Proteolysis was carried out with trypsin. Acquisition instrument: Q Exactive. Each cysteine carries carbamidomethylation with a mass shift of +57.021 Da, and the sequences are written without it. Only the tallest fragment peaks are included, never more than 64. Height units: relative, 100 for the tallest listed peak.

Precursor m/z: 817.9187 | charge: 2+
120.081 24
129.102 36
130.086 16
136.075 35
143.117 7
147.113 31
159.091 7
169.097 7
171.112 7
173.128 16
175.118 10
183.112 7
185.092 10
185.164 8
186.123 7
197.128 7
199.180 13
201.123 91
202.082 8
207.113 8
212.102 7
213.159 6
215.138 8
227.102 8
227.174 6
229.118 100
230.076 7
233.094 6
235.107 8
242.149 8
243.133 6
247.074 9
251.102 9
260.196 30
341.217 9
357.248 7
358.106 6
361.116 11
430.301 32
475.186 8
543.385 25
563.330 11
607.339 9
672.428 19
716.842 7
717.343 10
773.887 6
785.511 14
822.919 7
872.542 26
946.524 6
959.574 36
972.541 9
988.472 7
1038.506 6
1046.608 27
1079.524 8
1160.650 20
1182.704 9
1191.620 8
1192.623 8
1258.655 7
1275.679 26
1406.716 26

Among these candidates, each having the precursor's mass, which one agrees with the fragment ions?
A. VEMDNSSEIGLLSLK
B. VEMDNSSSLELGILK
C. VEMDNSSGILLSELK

Answer: B, VEMDNSSSLELGILK. The counts of b and y ions that match are 10 for A, 14 for B and 10 for C.

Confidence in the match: 0.99
Marked peaks:
mz,ion
229.118,b2
201.123,a2
959.574,y9
129.102,y1-18
430.301,y4
147.113,y1
260.196,y2
1046.608,y10
1406.716,y13
872.542,y8
1275.679,y12
543.385,y5
1160.650,y11
672.428,y6
130.086,y1-17
785.511,y7
199.180,int IL-28
361.116,int MDN
247.074,int MD
475.186,b4
215.138,int LE-28
202.082,int NS
1258.655,y12-17
230.076,int DN
171.112,int LG
143.117,int LG-28
243.133,int LE
227.174,int IL